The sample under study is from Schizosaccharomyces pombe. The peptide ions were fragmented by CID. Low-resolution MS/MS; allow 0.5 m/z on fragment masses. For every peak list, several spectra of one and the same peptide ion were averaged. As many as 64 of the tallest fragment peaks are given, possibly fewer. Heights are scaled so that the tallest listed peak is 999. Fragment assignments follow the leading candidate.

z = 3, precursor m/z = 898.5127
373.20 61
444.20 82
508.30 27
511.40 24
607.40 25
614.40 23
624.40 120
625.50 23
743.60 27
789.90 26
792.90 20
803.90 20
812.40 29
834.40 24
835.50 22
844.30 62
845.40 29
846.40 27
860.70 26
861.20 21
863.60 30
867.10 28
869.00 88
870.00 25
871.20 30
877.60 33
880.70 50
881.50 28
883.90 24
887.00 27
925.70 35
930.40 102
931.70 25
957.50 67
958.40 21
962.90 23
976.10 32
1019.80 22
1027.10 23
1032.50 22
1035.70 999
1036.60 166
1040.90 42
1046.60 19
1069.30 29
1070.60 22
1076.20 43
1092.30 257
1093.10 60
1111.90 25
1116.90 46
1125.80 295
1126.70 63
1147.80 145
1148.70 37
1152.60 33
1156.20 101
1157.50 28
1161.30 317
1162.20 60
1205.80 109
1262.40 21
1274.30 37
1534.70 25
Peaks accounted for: 373.20 -> y3 | 444.20 -> y4 | 614.40 -> y6 | 957.50 -> y9 | 1070.60 -> y10 | 930.40 -> y17^2+ | 1035.70 -> y19^2+ | 1092.30 -> y20^2+ | 1156.20 -> y21^2+ | 1205.80 -> y22^2+ | 1262.40 -> y23^2+ | 511.40 -> b5 | 624.40 -> b6 | 931.70 -> b9 | 812.40 -> b15^2+ | 869.00 -> b16^2+ | 925.70 -> b17^2+ | 976.10 -> b18^2+ | 1076.20 -> b20^2+ | 1125.80 -> b21^2+ | 1161.30 -> b22^2+ | 1274.30 -> b24^2+ | 1147.80 -> y21-17^2+ | 607.40 -> b6-17 | 625.50 -> b6 isotope | 958.40 -> y9 isotope
Sequences that fit: {"GIIVQLPLPAHINEQIITEAVAPEK": 0.99}
Modified residues: none
Molecular formula: C123H205N31O36
Monoisotopic mass: 2692.5164 Da
Cleavages seen: 16 of 24
Order not shown by the fragments: G1-I2, P7-L8, A10-Q15, P23-E24